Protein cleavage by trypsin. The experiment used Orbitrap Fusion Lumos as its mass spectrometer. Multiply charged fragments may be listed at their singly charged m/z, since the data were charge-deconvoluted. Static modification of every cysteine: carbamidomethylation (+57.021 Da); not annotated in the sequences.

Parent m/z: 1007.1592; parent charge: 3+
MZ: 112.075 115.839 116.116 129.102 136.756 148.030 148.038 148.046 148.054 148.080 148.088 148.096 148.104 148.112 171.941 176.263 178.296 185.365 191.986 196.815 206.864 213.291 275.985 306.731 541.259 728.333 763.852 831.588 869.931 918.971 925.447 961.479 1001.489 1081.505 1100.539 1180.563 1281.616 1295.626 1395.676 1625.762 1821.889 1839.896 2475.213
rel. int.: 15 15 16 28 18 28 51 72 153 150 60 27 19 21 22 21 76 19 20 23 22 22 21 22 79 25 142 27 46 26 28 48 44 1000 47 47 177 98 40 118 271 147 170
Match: KTAEDYLGEPVTEAVITVPAYFNDAQR and a sodium ion in place of a proton (+21.982 Da), position not fixed by the fragments
Confidence in the match: uncertain
Not ruled out: nothing close
Identified fragments: 1081.505 is y9 | 541.259 is y9 2+ | 1180.563 is y10 | 1281.616 is y11 | 2475.213 is y22 | 1295.626 is y23 2+ | 1395.676 is y25 2+ | 728.333 is b13 2+ | 763.852 is b14 2+ | 1625.762 is b15 | 869.931 is b16 2+ | 1839.896 is b17 | 1821.889 is b17-H2O | 961.479 is b18-NH3 2+ | 1001.489 is precursor-NH3 3+